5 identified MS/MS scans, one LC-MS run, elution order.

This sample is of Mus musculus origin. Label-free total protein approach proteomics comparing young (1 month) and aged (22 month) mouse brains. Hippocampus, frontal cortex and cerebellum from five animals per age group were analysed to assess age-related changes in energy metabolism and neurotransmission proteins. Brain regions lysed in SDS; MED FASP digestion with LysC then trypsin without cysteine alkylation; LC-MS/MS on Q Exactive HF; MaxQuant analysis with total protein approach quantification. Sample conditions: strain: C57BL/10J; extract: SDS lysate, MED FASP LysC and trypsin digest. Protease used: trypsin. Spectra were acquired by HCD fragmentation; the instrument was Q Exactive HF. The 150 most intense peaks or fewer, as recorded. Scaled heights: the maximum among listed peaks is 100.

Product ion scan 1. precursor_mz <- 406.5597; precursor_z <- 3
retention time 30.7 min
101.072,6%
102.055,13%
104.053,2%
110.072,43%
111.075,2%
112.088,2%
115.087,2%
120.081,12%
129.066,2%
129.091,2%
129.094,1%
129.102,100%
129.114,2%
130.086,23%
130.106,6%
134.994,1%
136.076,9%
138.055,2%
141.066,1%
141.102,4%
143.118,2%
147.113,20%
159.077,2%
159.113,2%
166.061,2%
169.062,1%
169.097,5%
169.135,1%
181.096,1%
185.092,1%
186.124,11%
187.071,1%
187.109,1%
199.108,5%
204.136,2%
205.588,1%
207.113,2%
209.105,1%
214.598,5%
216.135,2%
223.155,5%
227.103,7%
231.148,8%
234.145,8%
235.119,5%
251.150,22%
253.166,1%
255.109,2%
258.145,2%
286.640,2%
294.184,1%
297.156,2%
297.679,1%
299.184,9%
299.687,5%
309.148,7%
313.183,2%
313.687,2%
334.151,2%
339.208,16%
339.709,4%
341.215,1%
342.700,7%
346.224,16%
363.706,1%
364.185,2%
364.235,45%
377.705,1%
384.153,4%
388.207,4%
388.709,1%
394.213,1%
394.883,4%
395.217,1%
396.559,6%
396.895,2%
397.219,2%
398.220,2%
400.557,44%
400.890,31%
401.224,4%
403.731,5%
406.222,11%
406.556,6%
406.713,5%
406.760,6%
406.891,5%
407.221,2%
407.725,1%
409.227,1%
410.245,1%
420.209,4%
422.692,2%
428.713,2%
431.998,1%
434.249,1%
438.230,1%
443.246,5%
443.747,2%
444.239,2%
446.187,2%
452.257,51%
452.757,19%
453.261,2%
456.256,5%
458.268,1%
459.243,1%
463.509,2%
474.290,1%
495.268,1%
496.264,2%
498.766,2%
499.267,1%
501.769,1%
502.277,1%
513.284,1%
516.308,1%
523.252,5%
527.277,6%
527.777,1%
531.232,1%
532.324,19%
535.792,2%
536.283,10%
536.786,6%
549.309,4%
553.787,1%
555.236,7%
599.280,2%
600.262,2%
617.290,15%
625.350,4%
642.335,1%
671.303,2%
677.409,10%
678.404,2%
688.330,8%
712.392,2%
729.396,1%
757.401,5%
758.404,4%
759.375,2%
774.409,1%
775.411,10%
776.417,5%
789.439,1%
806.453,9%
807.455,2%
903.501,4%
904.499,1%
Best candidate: EGKPELRFGGK - near certain
Formula: C54H88N16O16; Error: +0.7 ppm; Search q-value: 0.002
Assignments: y1-H2O (129.102), y8++ (452.257), p-H2O+++ (400.557), p-H2O+++ isotope (400.890), y1-NH3 (130.086), y1 (147.113), y8++ isotope (452.757), y6++ (339.208), a1 (102.055), immonium F (120.081), y2-H2O (186.124), b10++ (536.283), y6 (677.409), y7 (806.453), b10++ isotope (536.786), y1-H2O isotope (130.106), b10-H2O++ (527.277), b5-H2O (523.252), y7++ (403.731), y6++ isotope (339.709), p-H2O+++ 2nd isotope (401.224), y8 (903.501), b3-H2O (297.156), a2 (159.077), y8++ 2nd isotope (453.261), immonium R-NH3 (112.088), y7 isotope (807.455), b9-H2O++ (498.766), immonium R (129.114), b7-NH3++ (397.219), y2 (204.136), y8 isotope (904.499), b10-H2O++ isotope (527.777), y2-NH3 (187.109), b4-H2O (394.213), b2 (187.071), b2-H2O (169.062), b9-H2O++ isotope (499.267), y9++ (516.308)

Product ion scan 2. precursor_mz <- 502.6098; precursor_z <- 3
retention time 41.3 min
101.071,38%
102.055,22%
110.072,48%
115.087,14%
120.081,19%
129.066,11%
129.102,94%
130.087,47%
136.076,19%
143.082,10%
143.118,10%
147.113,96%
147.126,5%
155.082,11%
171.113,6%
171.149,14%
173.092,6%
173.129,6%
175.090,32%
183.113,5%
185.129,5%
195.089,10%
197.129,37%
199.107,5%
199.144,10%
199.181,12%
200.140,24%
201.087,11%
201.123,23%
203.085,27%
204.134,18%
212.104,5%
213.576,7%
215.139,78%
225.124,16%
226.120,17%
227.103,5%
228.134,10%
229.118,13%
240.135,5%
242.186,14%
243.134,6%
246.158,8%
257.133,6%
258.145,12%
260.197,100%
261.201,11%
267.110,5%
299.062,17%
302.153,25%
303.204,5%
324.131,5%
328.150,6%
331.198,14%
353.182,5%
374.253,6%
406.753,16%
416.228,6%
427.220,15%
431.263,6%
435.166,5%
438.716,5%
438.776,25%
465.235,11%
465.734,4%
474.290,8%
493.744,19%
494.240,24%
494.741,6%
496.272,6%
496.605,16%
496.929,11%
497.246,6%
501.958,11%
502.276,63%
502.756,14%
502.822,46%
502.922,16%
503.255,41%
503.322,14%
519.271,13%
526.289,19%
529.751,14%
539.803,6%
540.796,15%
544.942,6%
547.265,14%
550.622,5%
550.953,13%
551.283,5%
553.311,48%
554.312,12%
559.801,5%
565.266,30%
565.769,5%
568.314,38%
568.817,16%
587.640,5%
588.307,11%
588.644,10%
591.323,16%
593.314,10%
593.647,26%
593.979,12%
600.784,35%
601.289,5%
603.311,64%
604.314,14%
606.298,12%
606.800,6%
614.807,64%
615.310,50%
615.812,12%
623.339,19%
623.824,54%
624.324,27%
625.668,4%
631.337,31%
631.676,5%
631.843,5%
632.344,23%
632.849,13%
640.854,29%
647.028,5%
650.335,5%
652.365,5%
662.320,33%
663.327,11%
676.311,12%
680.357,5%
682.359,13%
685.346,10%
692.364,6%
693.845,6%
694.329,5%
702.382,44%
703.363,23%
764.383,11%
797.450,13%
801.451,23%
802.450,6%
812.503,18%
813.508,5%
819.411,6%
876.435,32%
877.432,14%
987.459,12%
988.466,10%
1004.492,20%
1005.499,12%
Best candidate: EIQGHEPRIADLK - near certain
Formula: C65H108N20O21; Error: +5.2 ppm; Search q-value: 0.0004
Assignments: y2 (260.197), y1 (147.113), y1-H2O (129.102), a2 (215.139), b11-H2O++ (614.807), b11-H2O++ isotope (615.310), immonium H (110.072), int PRIAD (553.311), y1-NH3 (130.087), immonium Q (101.071), y10++ (568.314), b5 (565.266), a1 (102.055), y11-H2O++ (623.339), y7 (812.503), y7++ (406.753), y10++ isotope (568.817), b2-H2O (225.124), p-H2O+++ (496.605), y2-H2O (242.186), b5-H2O (547.265), b11-H2O++ 2nd isotope (615.812), b6-H2O (676.311), int PRIAD isotope (554.312), b8-H2O++ (465.235), y2 isotope (261.201), p-NH3+++ (496.929), b2 (243.134), y9++ (539.803), b12++ (680.357), y7 isotope (813.508), b3-H2O (353.182), y10-NH3++ (559.801), int GHE (324.131), b8-H2O++ isotope (465.734)

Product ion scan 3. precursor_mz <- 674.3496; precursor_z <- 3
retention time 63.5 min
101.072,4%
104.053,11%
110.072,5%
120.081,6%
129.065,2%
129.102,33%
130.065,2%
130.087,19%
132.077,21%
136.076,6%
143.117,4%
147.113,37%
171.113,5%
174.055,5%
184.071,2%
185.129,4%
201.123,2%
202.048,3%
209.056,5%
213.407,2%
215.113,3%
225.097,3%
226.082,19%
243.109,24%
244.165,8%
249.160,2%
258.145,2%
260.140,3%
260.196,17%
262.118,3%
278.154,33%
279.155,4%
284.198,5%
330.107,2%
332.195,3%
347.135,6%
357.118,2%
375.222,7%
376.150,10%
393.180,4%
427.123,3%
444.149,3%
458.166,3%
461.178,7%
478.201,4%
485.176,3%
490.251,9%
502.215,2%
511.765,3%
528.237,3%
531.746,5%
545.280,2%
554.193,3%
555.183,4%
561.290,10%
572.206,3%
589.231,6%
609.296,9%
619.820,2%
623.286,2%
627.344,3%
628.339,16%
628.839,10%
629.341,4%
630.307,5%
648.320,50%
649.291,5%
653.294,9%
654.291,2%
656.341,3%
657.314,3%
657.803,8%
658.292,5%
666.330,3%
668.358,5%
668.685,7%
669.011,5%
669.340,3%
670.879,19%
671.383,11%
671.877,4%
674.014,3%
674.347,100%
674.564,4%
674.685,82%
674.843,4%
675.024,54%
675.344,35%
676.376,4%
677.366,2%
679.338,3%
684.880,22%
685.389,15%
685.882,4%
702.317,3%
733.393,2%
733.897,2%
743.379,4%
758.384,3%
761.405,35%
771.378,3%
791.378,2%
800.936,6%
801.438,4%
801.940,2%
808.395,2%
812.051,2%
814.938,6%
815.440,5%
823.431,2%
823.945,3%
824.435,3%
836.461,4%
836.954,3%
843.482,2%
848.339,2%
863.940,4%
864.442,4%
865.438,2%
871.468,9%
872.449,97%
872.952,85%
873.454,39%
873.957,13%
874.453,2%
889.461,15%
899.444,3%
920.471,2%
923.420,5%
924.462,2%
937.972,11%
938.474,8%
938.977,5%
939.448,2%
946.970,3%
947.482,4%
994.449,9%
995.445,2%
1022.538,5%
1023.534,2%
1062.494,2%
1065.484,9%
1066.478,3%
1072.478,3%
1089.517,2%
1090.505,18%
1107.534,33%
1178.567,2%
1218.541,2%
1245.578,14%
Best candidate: GPNRNRVFISNIPYDMK - very likely
Formula: C89H141N27O25S; Error: -2.1 ppm; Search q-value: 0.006
Assignments: p+++ (674.347), b15++ (872.449), b15++ isotope (872.952), p+++ isotope (674.685), p+++ 2nd isotope (675.024), b15++ 2nd isotope (873.454), y1 (147.113), y2 (278.154), y1-H2O (129.102), b12++ (684.880), y1-NH3 (130.087), b11++ (628.339), b15++ 3rd isotope (873.957), b16++ (937.972), immonium M (104.053), b11++ isotope (628.839), y3-NH3 (376.150), y5 (653.294), b16++ isotope (938.474), immonium Y (136.076), immonium F (120.081), b14++ (814.938), b14++ isotope (815.440), b16++ 2nd isotope (938.977), y2 isotope (279.155), b15-NH3++ isotope (864.442), y3 (393.180), b15-NH3++ (863.940), b11++ 2nd isotope (629.341), b11-NH3++ (619.820), b6-H2O (677.366), y5 isotope (654.291)
Likely also present: GILAADESVGSMAK (2+), giving b2 (171.113), b3 (284.198), y9 (923.420), y10 (994.449), y11 (1065.484), y12 (1178.567)

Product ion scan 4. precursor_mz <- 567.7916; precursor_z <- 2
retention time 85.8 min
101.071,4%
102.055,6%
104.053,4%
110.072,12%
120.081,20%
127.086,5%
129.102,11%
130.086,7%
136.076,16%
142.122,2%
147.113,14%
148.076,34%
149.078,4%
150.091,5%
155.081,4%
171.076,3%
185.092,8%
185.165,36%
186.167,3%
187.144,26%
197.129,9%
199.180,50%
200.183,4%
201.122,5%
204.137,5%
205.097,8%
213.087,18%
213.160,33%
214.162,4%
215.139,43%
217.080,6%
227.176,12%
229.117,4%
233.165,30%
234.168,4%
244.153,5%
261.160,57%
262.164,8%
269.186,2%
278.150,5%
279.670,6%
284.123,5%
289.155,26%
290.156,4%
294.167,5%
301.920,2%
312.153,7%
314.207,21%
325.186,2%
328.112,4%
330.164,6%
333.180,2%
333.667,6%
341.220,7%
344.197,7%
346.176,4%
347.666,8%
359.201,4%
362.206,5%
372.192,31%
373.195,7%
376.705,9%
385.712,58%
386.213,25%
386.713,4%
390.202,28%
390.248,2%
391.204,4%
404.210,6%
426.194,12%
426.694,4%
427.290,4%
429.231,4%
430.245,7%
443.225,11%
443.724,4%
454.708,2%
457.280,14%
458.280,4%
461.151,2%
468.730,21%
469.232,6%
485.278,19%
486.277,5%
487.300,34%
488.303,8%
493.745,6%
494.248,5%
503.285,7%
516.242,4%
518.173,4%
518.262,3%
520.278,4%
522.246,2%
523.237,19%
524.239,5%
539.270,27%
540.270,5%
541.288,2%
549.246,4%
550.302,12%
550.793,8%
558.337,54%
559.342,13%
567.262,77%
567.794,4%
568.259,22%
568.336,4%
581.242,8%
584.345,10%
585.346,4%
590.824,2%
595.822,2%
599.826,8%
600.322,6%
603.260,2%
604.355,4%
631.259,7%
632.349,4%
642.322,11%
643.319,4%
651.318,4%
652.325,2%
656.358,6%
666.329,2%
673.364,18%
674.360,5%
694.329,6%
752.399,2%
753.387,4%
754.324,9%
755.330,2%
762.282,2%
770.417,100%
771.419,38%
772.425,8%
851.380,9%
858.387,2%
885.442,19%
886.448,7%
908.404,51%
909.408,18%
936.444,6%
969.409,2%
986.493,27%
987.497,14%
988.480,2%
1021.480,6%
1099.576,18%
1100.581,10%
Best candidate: LLGPCMEIMK - very likely
Formula: C49H87N11O13S3; Error: +3.5 ppm; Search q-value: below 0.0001
Assignments: y8 (908.404), a2 (199.180), y8 isotope (909.408), y1 (147.113), b2 (227.176), y7++ (426.194), y1-H2O (129.102), y7 (851.380), y6 (754.324), y1-NH3 (130.086), immonium E (102.055), y9 (1021.480), y2 (278.150), y5 (651.318), y7++ isotope (426.694), a2 isotope (200.183), y4 (520.278), immonium M (104.053), y5 isotope (652.325), b9 (988.480), y8++ (454.708), y6 isotope (755.330)

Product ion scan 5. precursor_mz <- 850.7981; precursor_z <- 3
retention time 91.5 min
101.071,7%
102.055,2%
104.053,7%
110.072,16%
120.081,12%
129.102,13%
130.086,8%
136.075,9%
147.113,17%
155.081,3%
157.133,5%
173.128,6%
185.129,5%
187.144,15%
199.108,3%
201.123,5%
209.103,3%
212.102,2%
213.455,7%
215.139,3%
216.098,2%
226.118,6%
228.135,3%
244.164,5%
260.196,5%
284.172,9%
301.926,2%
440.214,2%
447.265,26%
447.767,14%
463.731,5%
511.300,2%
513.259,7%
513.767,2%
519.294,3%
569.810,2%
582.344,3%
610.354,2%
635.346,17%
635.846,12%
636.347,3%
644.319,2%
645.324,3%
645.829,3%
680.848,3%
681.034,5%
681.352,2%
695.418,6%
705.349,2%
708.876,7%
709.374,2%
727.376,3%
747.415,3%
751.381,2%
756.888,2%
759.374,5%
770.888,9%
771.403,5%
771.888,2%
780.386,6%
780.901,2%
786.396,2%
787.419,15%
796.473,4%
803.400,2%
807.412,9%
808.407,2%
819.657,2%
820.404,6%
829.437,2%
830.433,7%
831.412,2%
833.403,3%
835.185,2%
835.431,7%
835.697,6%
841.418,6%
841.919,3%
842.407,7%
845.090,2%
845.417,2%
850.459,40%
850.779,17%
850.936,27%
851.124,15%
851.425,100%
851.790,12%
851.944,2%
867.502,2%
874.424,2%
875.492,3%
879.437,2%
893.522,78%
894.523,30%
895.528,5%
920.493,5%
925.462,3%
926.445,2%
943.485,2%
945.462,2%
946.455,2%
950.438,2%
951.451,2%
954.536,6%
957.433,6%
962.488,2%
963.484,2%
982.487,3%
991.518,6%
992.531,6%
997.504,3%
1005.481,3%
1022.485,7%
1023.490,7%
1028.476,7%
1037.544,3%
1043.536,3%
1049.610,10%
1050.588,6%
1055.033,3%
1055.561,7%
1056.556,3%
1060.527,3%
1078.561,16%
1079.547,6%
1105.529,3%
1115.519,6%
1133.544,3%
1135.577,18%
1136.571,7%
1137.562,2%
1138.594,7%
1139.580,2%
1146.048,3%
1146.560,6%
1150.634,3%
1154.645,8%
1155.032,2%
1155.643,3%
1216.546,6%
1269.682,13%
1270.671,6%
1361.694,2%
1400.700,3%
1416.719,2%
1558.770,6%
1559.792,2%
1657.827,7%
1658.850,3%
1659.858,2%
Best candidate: AGVEQLRLSTVDMTGVPTLANLHK - near certain
Formula: C110H188N32O35S; Error: +3.5 ppm; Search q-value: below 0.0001
Assignments: y8 (893.522), y8 isotope (894.523), y8++ (447.265), y1 (147.113), b12++ (635.346), immonium H (110.072), y8++ isotope (447.767), y1-H2O (129.102), b12 (1269.682), b12++ isotope (635.846), y10 (1049.610), b15-H2O++ (770.888), y2 (284.172), y1-NH3 (130.086), b11 (1154.645), b16 (1657.827), a2 (101.071), immonium M (104.053), b15 (1558.770), b9 (954.536), y6 (695.418), y8 2nd isotope (895.528), y7 (796.473), y5 (582.344), b11 isotope (1155.643), b10-H2O++ (519.294), b3 (228.135), b12++ 2nd isotope (636.347), y8-H2O (875.492), b13 (1400.700), immonium E (102.055), b16++ (829.437), b14++ (751.381), int PTLANL (610.354), b8 (867.502), y4 (511.300)